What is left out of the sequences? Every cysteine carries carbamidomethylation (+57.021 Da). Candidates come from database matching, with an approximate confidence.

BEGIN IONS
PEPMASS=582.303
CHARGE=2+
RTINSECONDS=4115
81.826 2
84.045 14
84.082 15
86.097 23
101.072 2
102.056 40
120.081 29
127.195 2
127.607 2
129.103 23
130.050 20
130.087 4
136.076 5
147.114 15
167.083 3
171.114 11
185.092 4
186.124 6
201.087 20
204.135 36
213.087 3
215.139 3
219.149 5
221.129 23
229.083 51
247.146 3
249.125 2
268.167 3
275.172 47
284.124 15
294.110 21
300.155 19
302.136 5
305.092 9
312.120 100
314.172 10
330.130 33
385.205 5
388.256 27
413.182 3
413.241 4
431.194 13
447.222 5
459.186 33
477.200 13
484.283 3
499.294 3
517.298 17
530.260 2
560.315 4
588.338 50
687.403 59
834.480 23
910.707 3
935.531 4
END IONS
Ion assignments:
m/z 147.11: y1
m/z 204.14: y2
m/z 275.17: y3
m/z 388.26: y4
m/z 517.30: y5
m/z 588.34: y6
m/z 687.40: y7
m/z 834.48: y8
m/z 935.53: y9
m/z 229.08: b2
m/z 330.13: b3
m/z 477.20: b4
m/z 129.10: y1-H2O
m/z 130.09: y1-NH3
m/z 186.12: y2-H2O
m/z 499.29: y5-H2O
m/z 312.12: b3-H2O
m/z 459.19: b4-H2O
m/z 201.09: a2
m/z 302.14: a3
m/z 171.11: int. VA
m/z 219.15: int. FV-CO
m/z 221.13: int. TF-CO
m/z 247.15: int. FV
m/z 249.13: int. TF
m/z 300.16: int. VAE
m/z 314.17: int. AEI
m/z 413.24: int. VAEI
m/z 447.22: int. FVAE
m/z 84.05: immonium E-H2O
m/z 84.08: immonium K-NH3
m/z 86.10: immonium L/I
m/z 102.06: immonium E
m/z 120.08: immonium F
Best match: [Formyl]-AETFVAEIAGK (90%)
Species: Sordaria macrospora; Neutral mass: 1162.591 Da; Residues whose order the peaks leave open: A1-E2

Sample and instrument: The sample was taken from Sordaria macrospora. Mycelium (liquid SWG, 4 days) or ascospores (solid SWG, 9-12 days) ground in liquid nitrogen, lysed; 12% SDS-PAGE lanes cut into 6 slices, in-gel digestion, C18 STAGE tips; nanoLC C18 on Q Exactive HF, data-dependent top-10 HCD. Recorded for this sample: genotype: wild type; medium: SWG medium. Proteins were cut into peptides with trypsin. Spectra were acquired by HCD fragmentation; the instrument was Q Exactive HF.